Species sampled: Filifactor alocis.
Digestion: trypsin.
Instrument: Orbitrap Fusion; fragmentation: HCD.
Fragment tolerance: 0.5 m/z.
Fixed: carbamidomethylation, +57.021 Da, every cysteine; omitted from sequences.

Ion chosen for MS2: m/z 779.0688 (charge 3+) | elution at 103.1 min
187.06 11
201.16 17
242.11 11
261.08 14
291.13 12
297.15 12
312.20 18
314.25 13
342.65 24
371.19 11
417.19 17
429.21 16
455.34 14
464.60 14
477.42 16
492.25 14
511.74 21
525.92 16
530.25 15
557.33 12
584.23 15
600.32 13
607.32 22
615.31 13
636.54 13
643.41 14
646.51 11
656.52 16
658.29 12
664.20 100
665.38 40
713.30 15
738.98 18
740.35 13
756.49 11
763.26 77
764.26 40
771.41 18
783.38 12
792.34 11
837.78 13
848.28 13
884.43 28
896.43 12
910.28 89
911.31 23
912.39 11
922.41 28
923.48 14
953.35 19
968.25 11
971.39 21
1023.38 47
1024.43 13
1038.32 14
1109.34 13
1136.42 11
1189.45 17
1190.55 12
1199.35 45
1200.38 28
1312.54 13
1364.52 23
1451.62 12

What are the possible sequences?
ISEAEIQISPMILFVGDNSSGK
Reliability: very high

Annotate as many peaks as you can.
187.06 -> y2-NH3; 201.16 -> b2 or b4^2; 291.13 -> y3; 492.25 -> y5; 530.25 -> b5; 600.32 -> b11^2; 607.32 -> y6; 643.41 -> b6; 664.20 -> y7; 665.38 -> y7+i; 713.30 -> b13^2; 763.26 -> y8; 764.26 -> y8+i; 771.41 -> b7; 783.38 -> y15^2; 884.43 -> b8; 910.28 -> y9; 911.31 -> y9+i; 922.41 -> b17^2; 953.35 -> b9-H2O; 968.25 -> y18^2; 971.39 -> b9; 1023.38 -> y10; 1024.43 -> y10+i; 1136.42 -> y11; 1199.35 -> b11; 1200.38 -> b11+i; 1312.54 -> b12; 1364.52 -> y13; 1451.62 -> y14

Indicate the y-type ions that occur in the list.
y3, y5, y6, y7, y8, y9, y10, y11, y13, y14, y15 and y18.

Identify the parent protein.
Endonuclease GajA/Old nuclease/RecF-like AAA domain-containing protein (HMPREF0389_01439, D6GTK1), residues 15 to 36.